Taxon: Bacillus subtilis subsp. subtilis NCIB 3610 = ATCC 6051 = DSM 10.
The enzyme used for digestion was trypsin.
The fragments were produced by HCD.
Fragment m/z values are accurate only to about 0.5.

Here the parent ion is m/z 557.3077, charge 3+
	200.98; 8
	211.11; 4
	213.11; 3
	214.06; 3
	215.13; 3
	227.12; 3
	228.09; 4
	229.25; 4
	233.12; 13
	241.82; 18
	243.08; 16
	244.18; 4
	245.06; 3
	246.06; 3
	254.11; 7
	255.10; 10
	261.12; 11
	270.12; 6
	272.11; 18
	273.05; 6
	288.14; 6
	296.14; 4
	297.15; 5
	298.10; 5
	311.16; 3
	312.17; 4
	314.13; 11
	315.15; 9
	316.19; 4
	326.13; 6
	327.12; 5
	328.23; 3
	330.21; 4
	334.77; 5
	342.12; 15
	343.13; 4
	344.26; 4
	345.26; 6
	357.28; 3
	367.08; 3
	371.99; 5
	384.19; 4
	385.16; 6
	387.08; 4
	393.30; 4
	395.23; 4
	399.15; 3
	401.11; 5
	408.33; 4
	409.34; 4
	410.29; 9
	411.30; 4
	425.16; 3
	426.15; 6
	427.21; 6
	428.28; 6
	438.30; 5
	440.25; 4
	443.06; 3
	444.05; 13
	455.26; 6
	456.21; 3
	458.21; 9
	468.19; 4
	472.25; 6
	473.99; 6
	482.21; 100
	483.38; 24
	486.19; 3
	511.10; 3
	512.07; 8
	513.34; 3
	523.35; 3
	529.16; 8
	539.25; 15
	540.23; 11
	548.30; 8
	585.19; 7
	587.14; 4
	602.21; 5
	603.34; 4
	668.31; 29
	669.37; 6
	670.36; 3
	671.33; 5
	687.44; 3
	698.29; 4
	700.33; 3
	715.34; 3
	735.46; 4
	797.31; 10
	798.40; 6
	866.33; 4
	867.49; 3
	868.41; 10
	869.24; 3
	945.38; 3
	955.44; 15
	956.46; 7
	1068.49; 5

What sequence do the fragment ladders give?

Precursor neutral mass is 1668.901 Da (m/z 557.3077, charge state 3+).

Take water plus a proton (19.018) as the start and read the y series from the C-terminus:
y2 272.11: +253.09 = a mass that would fit P + R
y3 385.16: +113.05 = L/I
y4 482.21: +97.05 = P
y5 668.31: +186.10 = W
y6 797.31: +129.00 = E
y7 868.41: +71.10 = A
y8 955.44: +87.03 = S
y9 1068.49: +113.05 = L/I
Delta (MH+ - last y): 601.42 = a gap of unknown composition

For the b series, read from the N-terminus and start from a proton (1.007):
b(n) 243.08: +242.07 = a mass that would fit E + L/I, or K/Q + N
b(n) 342.12: +99.04 = V
b(n) 455.26: +113.14 = L/I
b(n) 602.21: +146.95 = F
b(n) 715.34: +113.13 = L/I

Combined: (242.07 Da)VLFLSAEWPL(253.09 Da). These steps give only the mass of each gap. L is written for L/I.

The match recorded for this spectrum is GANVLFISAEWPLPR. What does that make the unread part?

242.07 Da is GAN, whose residues add up to 242.102.
253.09 Da is PR, whose residues add up to 253.154.
Calculated mass 1668.899 Da; observed 1668.901 Da.

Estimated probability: 99%
Peak labels: 482.21: y4, 668.31: y5, 483.38: y4 isotope, 272.11: y2, 241.82: y4++, 243.08: b3, 955.44: y8, 342.12: b4, 314.13: a4, 797.31: y6, 255.10: y2-NH3, 868.41: y7, 956.46: y8 isotope, 254.11: y2-H2O, 669.37: y5 isotope, 385.16: y3, 455.26: b5, 798.40: y6 isotope, 602.21: b6, 1068.49: y9, 715.34: b7, 869.24: y7 isotope